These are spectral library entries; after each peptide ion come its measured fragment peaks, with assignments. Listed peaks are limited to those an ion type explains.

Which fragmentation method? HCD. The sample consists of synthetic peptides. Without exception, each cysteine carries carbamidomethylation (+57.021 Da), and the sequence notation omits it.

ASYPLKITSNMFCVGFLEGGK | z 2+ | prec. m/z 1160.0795
mass=129.10, height=18 y1-H2O+
mass=136.08, height=10 immonium Y
mass=211.14, height=13 internal-PL
mass=261.15, height=32 y3+
mass=304.13, height=12 b3-H2O+
mass=339.24, height=52 internal-PLK
mass=343.24, height=8 internal-KIT
mass=372.19, height=9 y4-H2O+
mass=390.20, height=25 y4+
mass=419.19, height=12 b4+
mass=452.32, height=9 internal-PLKI
mass=502.30, height=7 internal-YPLK
mass=503.28, height=31 y5+
mass=532.28, height=12 b5+
mass=650.35, height=17 y6+
mass=660.38, height=10 b6+
mass=707.37, height=56 y7+
mass=745.47, height=5 a7+
mass=755.45, height=18 b7-H2O+
mass=773.46, height=50 b7+
mass=806.44, height=15 y8+
mass=835.41, height=10 b15++
mass=874.50, height=15 b8+
mass=885.95, height=5 y16-NH3++
mass=894.45, height=19 y16++
mass=966.47, height=28 y9+
mass=999.51, height=100 y18++
mass=1081.05, height=25 y19++
mass=1113.54, height=19 y10+
mass=1151.08, height=51 parent-H2O++
mass=1244.59, height=11 y11+
mass=1353.71, height=8 b12+
mass=1358.63, height=14 y12+
mass=1445.66, height=32 y13+
mass=1546.71, height=84 y14+
mass=1612.80, height=12 b14+
mass=1659.78, height=54 y15+
mass=1787.89, height=9 y16+
P(correct): 99%

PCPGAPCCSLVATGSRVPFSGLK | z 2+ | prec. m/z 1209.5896
mass=226.12, height=2 internal-PGA
mass=230.09, height=4 a2+
mass=258.09, height=15 b2+
mass=404.25, height=2 y4+
mass=412.16, height=2 b4+
mass=455.20, height=3 a5+
mass=483.20, height=19 b5+
mass=648.37, height=7 y6+
mass=968.49, height=17 y18++
mass=1004.01, height=3 y19++
mass=1047.59, height=4 y10+
mass=1072.03, height=4 y21-H2O++
mass=1081.05, height=100 y21++
mass=1100.42, height=2 b10+
mass=1136.53, height=6 b22++
mass=1148.65, height=4 y11+
mass=1152.55, height=2 y22-NH3++
mass=1161.08, height=13 y22++
mass=1199.48, height=4 b11+
mass=1200.58, height=13 parent-H2O++
mass=1201.07, height=23 parent-NH3++
mass=1219.68, height=6 y12+
mass=1318.74, height=6 y13+
mass=1770.81, height=2 b17+
mass=1935.97, height=17 y18+
P(correct): 99%

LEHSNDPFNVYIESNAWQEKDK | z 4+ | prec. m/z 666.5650
mass=120.08, height=19 immonium F
mass=136.08, height=14 immonium Y
mass=147.11, height=4 y1+
mass=186.12, height=8 internal-NV-CO
mass=214.12, height=5 internal-NV
mass=215.14, height=4 a2+
mass=243.13, height=5 b2+
mass=249.16, height=12 internal-YI-CO
mass=262.14, height=4 y2+
mass=263.14, height=4 internal-VY
mass=277.15, height=5 internal-YI
mass=348.65, height=7 b6++
mass=359.17, height=7 internal-PFN
mass=377.18, height=4 internal-NVY
mass=388.66, height=4 b7-NH3++
mass=397.18, height=12 b7++
mass=454.17, height=6 internal-HSND
mass=470.71, height=10 b8++
mass=527.73, height=23 b9++
mass=553.27, height=11 y9++
mass=568.75, height=4 b10-NH3++
mass=577.27, height=15 b10++
mass=608.78, height=9 y10-H2O++
mass=617.79, height=30 y10++
mass=647.34, height=6 y5+
mass=650.29, height=4 b11-NH3++
mass=656.66, height=5 y16+++
mass=674.33, height=63 y11++
mass=678.28, height=12 b6-H2O+
mass=696.29, height=36 b6+
mass=747.35, height=5 y12-NH3++
mass=755.86, height=100 y12++
mass=793.35, height=17 b7+
mass=805.40, height=25 y13++
mass=833.41, height=9 y6+
mass=853.91, height=5 y14-NH3++
mass=862.42, height=41 y14++
mass=904.45, height=5 y7+
mass=935.95, height=5 y15++
mass=940.42, height=15 b8+
mass=1054.46, height=16 b9+
mass=1105.52, height=11 y9+
mass=1153.52, height=6 b10+
mass=1234.57, height=12 y10+
mass=1347.64, height=4 y11+
P(correct): 99%